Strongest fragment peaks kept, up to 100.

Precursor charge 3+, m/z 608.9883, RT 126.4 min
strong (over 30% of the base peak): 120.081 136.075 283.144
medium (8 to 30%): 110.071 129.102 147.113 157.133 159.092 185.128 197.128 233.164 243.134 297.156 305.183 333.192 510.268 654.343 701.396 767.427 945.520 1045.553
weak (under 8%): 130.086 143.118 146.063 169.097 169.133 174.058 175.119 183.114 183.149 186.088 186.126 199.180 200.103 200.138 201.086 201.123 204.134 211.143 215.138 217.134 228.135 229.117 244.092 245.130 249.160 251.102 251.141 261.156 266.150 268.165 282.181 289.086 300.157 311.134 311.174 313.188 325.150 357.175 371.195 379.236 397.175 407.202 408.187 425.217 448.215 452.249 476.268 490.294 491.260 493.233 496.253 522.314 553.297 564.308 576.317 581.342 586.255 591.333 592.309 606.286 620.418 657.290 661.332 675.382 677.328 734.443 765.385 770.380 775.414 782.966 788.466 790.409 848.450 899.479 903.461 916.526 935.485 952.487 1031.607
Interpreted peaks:
imm. F	120.081
y1-H2O	129.102
y1-NH3	130.086
imm. Y	136.075
y1	147.113
imm. W	159.092
a2	283.144
b2	311.134
y2	333.192
internal LEN	357.175
internal LEQ	371.195
y3	448.215
y4	576.317
y5	675.382
y6	788.466
y7	916.526
Top hit: FYLENLEQIVKDWK
Probability correct: 0.99
Mods: none
Calculated monoisotopic mass: 1823.9458 Da
Explained intensity: 37%
Protein: Nucleolar complex protein 3 homolog (Noc3l, Q8VI84)
Location: 306-319
Precursor neutral mass: 1823.943 Da
Order taken from the database: F1-Y2, L3-E7
Probable co-eluting peptide: LFPPAILKPFPLWTGK, 3+, precursor 609.03. Ions: y2 204.134, y3 305.183, y4 491.260, y6 701.396, y8 945.520

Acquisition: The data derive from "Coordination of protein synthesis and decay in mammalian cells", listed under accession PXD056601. Sample origin: Mus musculus. The protein sample was treated with trypsin for digestion. Tandem mass spectra were obtained on Orbitrap Exploris 480 by means of HCD fragmentation.